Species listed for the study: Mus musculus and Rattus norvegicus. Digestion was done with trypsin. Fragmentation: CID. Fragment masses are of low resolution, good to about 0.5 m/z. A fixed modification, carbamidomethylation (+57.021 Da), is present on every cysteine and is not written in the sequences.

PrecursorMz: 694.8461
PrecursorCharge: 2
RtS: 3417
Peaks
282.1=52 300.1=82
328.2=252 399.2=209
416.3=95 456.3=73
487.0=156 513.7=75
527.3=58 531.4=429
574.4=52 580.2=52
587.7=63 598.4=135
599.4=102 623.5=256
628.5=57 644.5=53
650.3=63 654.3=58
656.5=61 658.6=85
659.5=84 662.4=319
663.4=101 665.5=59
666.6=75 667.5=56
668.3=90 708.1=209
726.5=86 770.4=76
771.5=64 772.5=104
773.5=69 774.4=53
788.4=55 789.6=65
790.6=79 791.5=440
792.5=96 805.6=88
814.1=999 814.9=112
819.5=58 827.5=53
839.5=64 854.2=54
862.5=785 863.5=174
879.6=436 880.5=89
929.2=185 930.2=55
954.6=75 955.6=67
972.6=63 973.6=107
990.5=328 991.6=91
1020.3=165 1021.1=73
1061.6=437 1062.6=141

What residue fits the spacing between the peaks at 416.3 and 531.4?
With a residue mass of 115.0, aspartate (D) matches the gap of 115.1.

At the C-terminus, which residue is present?
R (arginine).

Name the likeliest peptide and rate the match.
1) (fo)-DAIAQAEMDLKR (confidence 85%)
2) other (confidence 15%)

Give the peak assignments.
300.1 = a3; 328.2 = b3; 399.2 = b4; 416.3 = y3; 527.3 = b5; 531.4 = y4; 598.4 = b6; 623.5 = y11++; 662.4 = y5; 663.4 = y5 M+1; 791.5 = y6; 792.5 = y6 M+1; 862.5 = y7; 863.5 = y7 M+1; 972.6 = y8-H2O; 973.6 = b9 or y8-NH3; 990.5 = y8; 991.6 = y8 M+1; 1061.6 = y9; 1062.6 = y9 M+1

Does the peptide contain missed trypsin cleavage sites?
The sequence shows 1: after K11.

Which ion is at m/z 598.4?
The m/z 598.4 peak is b6, meaning the first 6 residues (DAIAQA), charge 1+.

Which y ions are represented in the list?
y3, y4, y5, y6, y7, y8, y9 and y11.